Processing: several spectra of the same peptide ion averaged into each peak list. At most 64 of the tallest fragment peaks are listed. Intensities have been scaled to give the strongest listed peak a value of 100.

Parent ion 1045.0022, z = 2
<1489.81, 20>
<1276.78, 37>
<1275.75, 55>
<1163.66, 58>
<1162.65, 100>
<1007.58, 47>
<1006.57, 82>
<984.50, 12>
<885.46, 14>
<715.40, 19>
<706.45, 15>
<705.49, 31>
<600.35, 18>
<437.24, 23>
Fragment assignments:
437.24: b4+
600.35: b5+
705.49: y7+
706.45: y7+ iso1
715.40: b6+
984.50: b9+
1006.57: y10+
1007.58: y10+ iso1
1162.65: y12+
1163.66: y12+ iso1
1275.75: y13+
1276.78: y13+ iso1
1489.81: y15+
Leading candidate: DSAYYDVLGVSVDASSAEIK 90%
Modifications: none
Order not shown by the fragments: D1-Y4, S11-D13, A14-K20

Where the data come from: Sample: Zea mays. Fragmentation technique: HCD. Fragments were measured at unit resolution, so match them within 0.5 m/z.